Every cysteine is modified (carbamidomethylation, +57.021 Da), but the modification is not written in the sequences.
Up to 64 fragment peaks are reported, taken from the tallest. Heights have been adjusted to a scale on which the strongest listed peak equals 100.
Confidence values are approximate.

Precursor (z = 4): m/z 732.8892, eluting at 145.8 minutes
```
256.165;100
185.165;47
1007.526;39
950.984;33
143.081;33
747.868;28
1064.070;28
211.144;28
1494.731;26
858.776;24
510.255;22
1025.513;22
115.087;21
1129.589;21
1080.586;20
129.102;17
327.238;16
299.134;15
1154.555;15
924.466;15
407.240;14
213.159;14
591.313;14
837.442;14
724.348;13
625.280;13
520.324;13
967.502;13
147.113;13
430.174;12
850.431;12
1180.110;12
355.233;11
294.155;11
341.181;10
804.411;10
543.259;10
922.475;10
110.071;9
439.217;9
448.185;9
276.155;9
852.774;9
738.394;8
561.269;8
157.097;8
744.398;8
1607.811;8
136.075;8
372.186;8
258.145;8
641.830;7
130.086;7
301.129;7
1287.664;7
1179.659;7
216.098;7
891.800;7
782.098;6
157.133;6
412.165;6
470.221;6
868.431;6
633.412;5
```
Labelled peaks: y1 = 147.11, y2 = 276.16, y3 = 439.22, y4 = 510.26, y5 = 625.28, y6 = 724.35, y7 = 837.44, y8 = 924.47, y9 = 1025.51, y10 = 1154.56, y11^2 = 641.83, y13 = 1494.73, y13^2 = 747.87, y14 = 1607.81, y14^2 = 804.41, y16^2 = 922.48, y17^2 = 950.98, y18^2 = 1007.53, y19^2 = 1064.07, y20^2 = 1129.59, y21^2 = 1180.11, y24^2 = 1287.66, y24^3 = 858.78, y25^3 = 891.80, b2 = 143.08, b3 = 256.17, b4 = 355.23, y1-H2O = 129.10, y1-NH3 = 130.09, y2-H2O = 258.15, a2 = 115.09, a4 = 327.24, internal-VG = 157.10, internal-LV-CO = 185.17, internal-LP = 211.14, internal-LV = 213.16, internal-GGT = 216.10, internal-GHV = 294.16, internal-PDK = 341.18, internal-IGHV = 407.24, internal-PDKE = 470.22, H immonium = 110.07, Y immonium = 136.08
Match: AALVGGTTMIIGHVLPDKETSLVDAYEK (very strong, 99%)
Modifications: none
Elemental formula: C130H214N32O42S
Monoisotopic mass: 2927.5314 Da
Explained intensity: 79%
Backbone bonds with an ion: 22 of 27
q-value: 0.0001
Protein: Dihydropyrimidinase-related protein 5 (DPYSL5, Q9BPU6)
Precursor neutral mass: 2927.528 Da

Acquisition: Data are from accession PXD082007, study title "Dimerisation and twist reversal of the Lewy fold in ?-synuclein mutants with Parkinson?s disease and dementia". organism=Homo sapiens. Recorded for this sample: material: brain; extract: sarkosyl-insoluble fraction; method: label-free LC-MS/MS, Q Exactive Plus. The sample was digested using trypsin. Fragmentation | HCD.